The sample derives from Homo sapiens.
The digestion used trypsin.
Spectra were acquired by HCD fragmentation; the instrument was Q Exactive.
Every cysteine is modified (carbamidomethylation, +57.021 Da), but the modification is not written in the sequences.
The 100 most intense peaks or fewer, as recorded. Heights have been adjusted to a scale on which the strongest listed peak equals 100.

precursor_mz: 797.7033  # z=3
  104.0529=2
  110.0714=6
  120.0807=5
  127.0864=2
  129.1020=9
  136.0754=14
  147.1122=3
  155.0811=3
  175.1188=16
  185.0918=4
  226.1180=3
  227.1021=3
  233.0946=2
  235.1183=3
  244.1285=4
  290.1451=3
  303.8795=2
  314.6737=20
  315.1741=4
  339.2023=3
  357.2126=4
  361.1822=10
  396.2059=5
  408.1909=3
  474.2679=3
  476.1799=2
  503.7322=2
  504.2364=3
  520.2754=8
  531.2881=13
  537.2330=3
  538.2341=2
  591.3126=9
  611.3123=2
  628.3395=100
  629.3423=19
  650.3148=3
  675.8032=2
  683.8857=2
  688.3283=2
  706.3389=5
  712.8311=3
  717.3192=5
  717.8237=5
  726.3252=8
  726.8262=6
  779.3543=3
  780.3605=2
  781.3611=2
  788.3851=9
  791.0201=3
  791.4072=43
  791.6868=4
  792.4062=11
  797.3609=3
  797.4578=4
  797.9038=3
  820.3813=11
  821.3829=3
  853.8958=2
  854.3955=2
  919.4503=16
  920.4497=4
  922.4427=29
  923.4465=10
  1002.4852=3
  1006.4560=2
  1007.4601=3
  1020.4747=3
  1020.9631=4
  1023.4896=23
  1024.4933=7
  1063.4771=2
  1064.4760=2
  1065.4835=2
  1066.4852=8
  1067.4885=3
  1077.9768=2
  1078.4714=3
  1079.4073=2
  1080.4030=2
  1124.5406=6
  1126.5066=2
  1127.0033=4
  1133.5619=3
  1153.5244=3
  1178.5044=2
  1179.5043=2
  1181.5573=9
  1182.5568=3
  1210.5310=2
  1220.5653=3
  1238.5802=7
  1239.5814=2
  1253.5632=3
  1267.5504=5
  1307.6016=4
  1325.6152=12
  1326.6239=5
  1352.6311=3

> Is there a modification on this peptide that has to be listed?
Yes. The peptide carries the following: deamidation on N6 and oxidation on M9.

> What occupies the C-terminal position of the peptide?
Arginine (R).

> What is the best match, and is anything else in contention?
KDLYAN[Deamidated]NVM[Oxidation]SGGTTMYPGIADR (good, 90%) or KDLYANN[Deamidated]VM[Oxidation]SGGTTMYPGIADR (speculative, 5%)

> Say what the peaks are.
104.0529 M immonium, 127.0864 int PG-CO, 136.0754 Y immonium, 155.0811 int PG, 175.1188 y(1), 226.1180 b(2)-H2O, 227.1021 b(2)-NH3, 233.0946 int TM, 244.1285 b(2), 290.1451 y(2), 314.6737 y(6)++, 315.1741 y(6)++ isotope, 339.2023 b(3)-H2O, 357.2126 b(3), 361.1822 y(3), 396.2059 y(7)++, 474.2679 y(4), 476.1799 int N[Deamidated]NVM[Oxidation], 503.7322 y(9)-NH3++, 520.2754 b(4), 531.2881 y(5), 591.3126 b(5), 611.3123 y(6)-NH3, 628.3395 y(6), 629.3423 y(6) isotope, 675.8032 b(13)-H2O++, 688.3283 b(6)-H2O, 706.3389 b(6), 726.3252 b(14)-H2O++, 726.8262 b(14)-H2O++ isotope, 791.4072 y(7), 792.4062 y(7) isotope, 820.3813 b(7), 821.3829 b(7) isotope, 919.4503 b(8), 920.4497 b(8) isotope, 922.4427 y(8), 923.4465 y(8) isotope, 1002.4852 b(9)-CH4SO, 1006.4560 y(9)-NH3, 1007.4601 y(9)-NH3 isotope, 1023.4896 y(9), 1024.4933 y(9) isotope, 1066.4852 b(9), 1067.4885 b(9) isotope, 1124.5406 y(10), 1153.5244 b(10), 1181.5573 y(11), 1182.5568 y(11) isotope, 1210.5310 b(11), 1220.5653 y(12)-H2O, 1238.5802 y(12), 1239.5814 y(12) isotope, 1267.5504 b(12), 1307.6016 y(13)-H2O, 1325.6152 y(13), 1326.6239 y(13) isotope

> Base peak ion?
Peak m/z 628.3395 -> y(6): the last 6 residues (PGIADR), charge 1+.

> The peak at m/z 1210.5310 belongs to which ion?
m/z 1210.5310 is labelled b(11), which refers to the first 11 residues (KDLYANNVMSG), charge 1+.

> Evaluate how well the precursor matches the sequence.
Taking 797.7034 as the calculated m/z, the error equals -0.1 ppm.

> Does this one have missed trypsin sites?
Yes, 1: after K1.